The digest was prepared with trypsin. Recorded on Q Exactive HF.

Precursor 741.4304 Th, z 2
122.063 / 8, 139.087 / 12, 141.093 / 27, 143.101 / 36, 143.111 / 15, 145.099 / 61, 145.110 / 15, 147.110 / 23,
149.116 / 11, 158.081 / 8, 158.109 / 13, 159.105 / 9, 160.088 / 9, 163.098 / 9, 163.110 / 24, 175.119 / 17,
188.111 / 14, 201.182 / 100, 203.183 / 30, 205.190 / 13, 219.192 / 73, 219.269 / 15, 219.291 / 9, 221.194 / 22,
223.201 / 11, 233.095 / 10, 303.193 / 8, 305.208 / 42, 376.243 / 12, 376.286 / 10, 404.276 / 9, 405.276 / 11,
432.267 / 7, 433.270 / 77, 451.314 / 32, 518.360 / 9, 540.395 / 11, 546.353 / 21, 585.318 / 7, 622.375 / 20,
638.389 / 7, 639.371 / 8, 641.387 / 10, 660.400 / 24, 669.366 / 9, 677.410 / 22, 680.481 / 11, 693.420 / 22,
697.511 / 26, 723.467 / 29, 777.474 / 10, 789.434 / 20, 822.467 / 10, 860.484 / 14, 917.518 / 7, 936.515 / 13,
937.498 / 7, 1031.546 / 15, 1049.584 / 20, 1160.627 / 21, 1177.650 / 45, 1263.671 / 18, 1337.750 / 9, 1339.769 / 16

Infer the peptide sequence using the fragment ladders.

The precursor ion (m/z 741.4304, charge 2+) has a neutral mass of 1480.846 Da.

y ions in order from the C-terminus, measured from water plus a proton (19.018):
y1 451.314: +432.296 = K(+304.21)
y3 622.375: +171.061 = a mass that would fit G + N
y4 693.420: +71.045 = A
y5 822.467: +129.047 = E
y6 936.515: +114.048 = N
y7 1049.584: +113.069 = L/I
Gap from the last y ion to MH+: 432.27 = Q with the terminal +304.21

Beginning at a proton (1.007), read the b ions from the N-terminus:
b1 433.270: +432.263 = Q with the terminal +304.21
b2 546.353: +113.083 = L/I
b3 660.400: +114.047 = N
b4 789.434: +129.034 = E
b5 860.484: +71.050 = A
b7 1031.546: +171.062 = a mass that would fit G + N
Gap between the last b ion and the whole peptide (MH+, less water): 432.30 = K(+304.21)

Together the steps give [+304.2054]-QLNEA[gap 171.062]K[+304.2054], with each open stretch written as its mass. Any L could be I.

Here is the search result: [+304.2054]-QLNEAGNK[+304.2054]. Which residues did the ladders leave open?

The gap of 171.062 is GN, calculated 171.064.
Total: 1480.846 Da calculated, 1480.846 Da from the precursor.

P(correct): 0.99
Peaks accounted for:
m/z 405.276: a1
m/z 433.270: b1
m/z 451.314: y1
m/z 518.360: a2
m/z 546.353: b2
m/z 622.375: y3
m/z 660.400: b3
m/z 693.420: y4
m/z 789.434: b4
m/z 822.467: y5
m/z 860.484: b5
m/z 936.515: y6
m/z 1031.546: b7
m/z 1049.584: y7